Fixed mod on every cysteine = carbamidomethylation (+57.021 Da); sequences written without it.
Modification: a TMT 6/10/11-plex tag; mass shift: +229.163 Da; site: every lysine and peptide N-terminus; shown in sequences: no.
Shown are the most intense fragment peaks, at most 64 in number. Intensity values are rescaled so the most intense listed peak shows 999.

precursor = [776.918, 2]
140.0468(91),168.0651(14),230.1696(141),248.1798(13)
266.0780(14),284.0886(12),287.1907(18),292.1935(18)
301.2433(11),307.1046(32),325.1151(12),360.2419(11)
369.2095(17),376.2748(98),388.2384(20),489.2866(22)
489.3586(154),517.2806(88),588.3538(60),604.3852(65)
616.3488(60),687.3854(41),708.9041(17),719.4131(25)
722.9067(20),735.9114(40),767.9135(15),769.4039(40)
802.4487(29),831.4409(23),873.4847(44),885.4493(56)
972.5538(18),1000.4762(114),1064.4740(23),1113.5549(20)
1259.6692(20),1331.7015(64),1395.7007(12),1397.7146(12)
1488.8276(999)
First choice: GTEVAM[Oxidation]DDIK (almost certain, 99%)
Modifications: oxidation on M6
Intensity explained: 43%
Cleavages seen: 9 of 9
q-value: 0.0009
Neutral mass: 1551.821 Da
Peaks accounted for: cleaved tag = 230.1696 | b1 = 287.1907 | a2 = 360.2419 | y1 = 376.2748 | b2 = 388.2384 | a3 = 489.2866 | y2 = 489.3586 | b3 = 517.2806 | a4 = 588.3538 | y3 = 604.3852 | b4 = 616.3488 | b5 = 687.3854 | y4 = 719.4131 | parent-H2O++ = 767.9135 | y5-CH4SO = 802.4487 | y6-CH4SO = 873.4847 | b7-CH4SO = 885.4493 | y7-CH4SO = 972.5538 | b8-CH4SO = 1000.4762 | b8 = 1064.4740 | b9-CH4SO = 1113.5549

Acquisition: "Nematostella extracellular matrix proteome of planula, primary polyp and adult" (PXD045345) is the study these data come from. Sample source (organism): Nematostella vectensis. Conditions of this sample: material: decellularized mesoglea (extracellular matrix). Protein digestion was performed with trypsin. MS/MS acquired on Q Exactive.